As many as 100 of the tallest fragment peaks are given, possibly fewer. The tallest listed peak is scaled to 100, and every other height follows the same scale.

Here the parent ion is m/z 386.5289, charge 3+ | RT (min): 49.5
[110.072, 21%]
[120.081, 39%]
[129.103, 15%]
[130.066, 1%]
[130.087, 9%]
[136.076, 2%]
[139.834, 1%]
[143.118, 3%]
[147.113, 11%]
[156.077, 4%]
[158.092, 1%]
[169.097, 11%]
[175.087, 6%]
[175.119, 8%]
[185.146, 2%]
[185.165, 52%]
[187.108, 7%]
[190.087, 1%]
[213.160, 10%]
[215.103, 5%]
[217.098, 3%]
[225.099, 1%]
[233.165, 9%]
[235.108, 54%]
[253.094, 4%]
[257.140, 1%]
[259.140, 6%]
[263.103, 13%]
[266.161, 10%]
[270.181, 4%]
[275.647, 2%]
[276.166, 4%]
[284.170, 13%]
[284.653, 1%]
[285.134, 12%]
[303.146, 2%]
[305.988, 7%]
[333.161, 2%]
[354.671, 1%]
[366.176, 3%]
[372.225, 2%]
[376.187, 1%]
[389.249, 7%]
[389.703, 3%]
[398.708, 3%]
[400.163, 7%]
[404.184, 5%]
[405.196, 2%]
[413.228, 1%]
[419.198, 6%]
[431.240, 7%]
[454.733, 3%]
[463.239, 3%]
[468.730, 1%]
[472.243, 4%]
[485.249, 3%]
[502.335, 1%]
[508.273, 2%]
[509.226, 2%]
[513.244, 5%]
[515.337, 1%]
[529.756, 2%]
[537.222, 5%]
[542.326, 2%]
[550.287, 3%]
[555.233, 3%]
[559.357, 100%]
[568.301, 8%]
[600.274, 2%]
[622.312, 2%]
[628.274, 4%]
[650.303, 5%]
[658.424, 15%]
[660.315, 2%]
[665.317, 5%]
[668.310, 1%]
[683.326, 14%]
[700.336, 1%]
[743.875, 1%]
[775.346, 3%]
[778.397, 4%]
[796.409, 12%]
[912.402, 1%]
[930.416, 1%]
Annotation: immonium H at 110.07, immonium F at 120.08, y1-18 at 129.10, y1-17 at 130.09, y1 at 147.11, a2 at 187.11, b2 at 215.10, y2-18 at 266.16, y2 at 284.17, y4^2 at 284.65, y5-18^2 at 333.16, internal LDH at 366.18, internal DFL at 376.19, y6-18^2 at 389.70, y6^2 at 398.71, internal DHF at 400.16, y3-18 at 413.23, y3 at 431.24, y7-18^2 at 463.24, y7^2 at 472.24, internal FLDH at 513.24, y8^2 at 529.76, internal DHFH at 537.22, y4-18 at 550.29, y4 at 568.30, y5-18 at 665.32, y5 at 683.33, y6-18 at 778.40, y6 at 796.41
Candidates, best first:
1. VDFLDHFHK, probability 99%
Elemental formula: C55H76N14O14 | Intensity explained: 35% | Bond coverage: 8 of 8 | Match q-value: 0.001 | Protein match: YmaF family (CD630_36200, Q181M3) | Protein positions: 68-76 | Protein's organism: Clostridioides difficile | Specificity: one end was not made by the enzyme | Stretches of unproven order: none

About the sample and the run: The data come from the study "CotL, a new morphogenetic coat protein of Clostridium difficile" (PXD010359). The sample was taken from Clostridioides difficile 630. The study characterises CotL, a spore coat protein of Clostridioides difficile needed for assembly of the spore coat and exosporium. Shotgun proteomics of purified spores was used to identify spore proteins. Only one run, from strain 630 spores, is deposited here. Sample conditions: strain: 630; material: spores; extract: total spore proteins, urea 8 M. Proteins were digested with trypsin. Acquisition details: instrument Q Exactive HF, fragmentation HCD.